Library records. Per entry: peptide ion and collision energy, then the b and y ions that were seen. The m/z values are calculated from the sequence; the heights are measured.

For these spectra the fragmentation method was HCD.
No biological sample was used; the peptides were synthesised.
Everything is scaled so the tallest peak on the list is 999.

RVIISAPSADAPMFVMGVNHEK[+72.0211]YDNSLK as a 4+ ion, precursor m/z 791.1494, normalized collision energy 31
640.414 -- 999 [b6+];
1010.563 -- 384 [b10+];
1040.995 -- 375 [y17++];
1081.600 -- 311 [b11+];
926.949 -- 250 [y15++];
803.880 -- 232 [y13++];
482.345 -- 180 [b4+];
569.377 -- 172 [b5+];
738.360 -- 162 [y12++];
992.469 -- 155 [y16++];
853.414 -- 141 [y14++];
694.333 -- 135 [y17+++];
461.272 -- 133 [y4+];
347.229 -- 129 [y3+];
147.113 -- 128 [y1+];
824.499 -- 106 [b8+];
369.261 -- 93 [b3+];
1475.713 -- 93 [y12+];
739.362 -- 91 [y6+];
1319.623 -- 63 [y10+];
1068.521 -- 61 [y8+];
1134.027 -- 61 [y19++];
1076.514 -- 59 [y18++];
895.536 -- 51 [b9+];
260.197 -- 50 [y2+];
939.478 -- 48 [y7+];
1205.580 -- 47 [y9+];
576.299 -- 45 [y5+];
541.304 -- 44 [b11++];
1606.753 -- 40 [y13+];
412.753 -- 36 [b8++];
660.315 -- 36 [y10++];
505.785 -- 33 [b10++];
841.395 -- 30 [y22+++];
603.293 -- 28 [y9++];
1213.062 -- 27 [y21++];
709.849 -- 25 [y11++];
872.450 -- 21 [b17++];
1169.546 -- 20 [y20++];
320.711 -- 20 [b6++];
589.830 -- 19 [b12++];
1705.821 -- 17 [y14+];
256.177 -- 15 [b2+];
1418.691 -- 15 [y11+];
1309.693 -- 11 [b13+];
1261.588 -- 8 [y22++];
370.185 -- 6 [y6++];
728.884 -- 6 [b14++];
894.084 -- 6 [y24+++];
1112.056 -- 6 [b21++];
655.350 -- 6 [b13++];
285.192 -- 3 [b5++];
534.764 -- 3 [y8++];
718.012 -- 3 [y18+++];
1852.890 -- 3 [y15+];
741.706 -- 3 [b21+++];
969.474 -- 2 [y26+++];
1983.930 -- 1 [y16+];
1456.762 -- 1 [b14+]

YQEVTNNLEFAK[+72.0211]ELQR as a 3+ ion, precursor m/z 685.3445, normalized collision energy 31
963.526 -- 999 [y7+];
1092.568 -- 773 [y8+];
816.457 -- 711 [y6+];
175.119 -- 680 [y1+];
745.420 -- 651 [y5+];
520.240 -- 541 [b4+];
292.129 -- 486 [b2+];
545.304 -- 416 [y4+];
416.262 -- 322 [y3+];
303.178 -- 270 [y2+];
621.288 -- 266 [b5+];
421.172 -- 153 [b3+];
849.374 -- 152 [b7+];
373.214 -- 126 [y5++];
1238.569 -- 94 [b10+];
881.952 -- 73 [y14++];
1534.786 -- 43 [y12+];
962.458 -- 37 [b8+]

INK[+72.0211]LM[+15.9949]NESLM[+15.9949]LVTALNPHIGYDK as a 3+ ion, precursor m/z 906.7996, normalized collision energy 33
1228.632 -- 999 [y11+];
829.420 -- 892 [y7+];
428.250 -- 867 [b3+];
228.134 -- 644 [b2+];
482.225 -- 524 [y4+];
1327.700 -- 416 [y12+];
147.113 -- 380 [y1+];
1127.584 -- 367 [y10+];
943.463 -- 364 [y8+];
1056.547 -- 331 [y9+];
595.309 -- 278 [y5+];
931.455 -- 273 [b7+];
1018.487 -- 243 [b8+];
732.367 -- 233 [y6+];
262.140 -- 213 [y2+];
541.334 -- 132 [b4+];
1131.571 -- 122 [b9+]

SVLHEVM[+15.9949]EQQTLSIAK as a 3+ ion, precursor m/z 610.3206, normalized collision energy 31
147.113 -- 999 [y1+];
760.456 -- 990 [y7+];
471.223 -- 886 [b8++];
665.362 -- 831 [b6+];
566.293 -- 595 [b5+];
632.398 -- 581 [y6+];
333.184 -- 556 [b6++];
418.266 -- 555 [y4+];
812.397 -- 537 [b7+];
187.108 -- 503 [b2+];
437.251 -- 503 [b4+];
531.350 -- 308 [y5+];
406.702 -- 266 [b7++];
218.150 -- 259 [y2+];
331.234 -- 204 [y3+];
941.440 -- 168 [b8+];
1164.593 -- 153 [y10+];
888.515 -- 84 [y8+];
535.253 -- 56 [b9++];
1017.557 -- 54 [y9+];
1069.498 -- 39 [b9+];
706.348 -- 27 [b12++]

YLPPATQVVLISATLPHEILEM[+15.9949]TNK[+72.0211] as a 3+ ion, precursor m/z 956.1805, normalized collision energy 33
1299.625 -- 999 [y10+];
650.316 -- 689 [y10++];
277.155 -- 425 [b2+];
936.471 -- 292 [y7+];
1065.513 -- 280 [y8+];
601.790 -- 235 [y9++];
1202.572 -- 219 [y9+];
823.387 -- 205 [y6+];
1671.826 -- 146 [y14+];
1295.693 -- 140 [y23++];
1412.709 -- 130 [y11+];
710.303 -- 118 [y5+];
949.501 -- 108 [y16++];
110.071 -- 76 [y1++];
1784.910 -- 70 [y15+];
999.035 -- 67 [y17++];
1897.994 -- 57 [y16+];
1048.569 -- 52 [y18++]

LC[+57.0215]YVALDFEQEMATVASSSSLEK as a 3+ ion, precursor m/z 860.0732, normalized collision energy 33
808.405 -- 999 [y8+];
737.368 -- 845 [y7+];
650.336 -- 431 [y6+];
563.304 -- 347 [y5+];
476.271 -- 317 [y4+];
274.122 -- 261 [b2+];
437.185 -- 239 [b3+];
276.155 -- 202 [y2+];
389.239 -- 159 [y3+];
147.113 -- 148 [y1+];
536.254 -- 80 [b4+];
1570.692 -- 22 [b13+]

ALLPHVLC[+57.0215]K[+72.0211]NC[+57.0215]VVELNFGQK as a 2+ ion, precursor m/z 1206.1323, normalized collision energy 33
479.261 -- 999 [y4+];
593.304 -- 807 [y5+];
332.193 -- 707 [y3+];
185.128 -- 677 [b2+];
532.324 -- 548 [b5+];
147.113 -- 496 [y1+];
835.431 -- 459 [y7+];
706.388 -- 436 [y6+];
631.393 -- 410 [b6+];
275.171 -- 196 [y2+]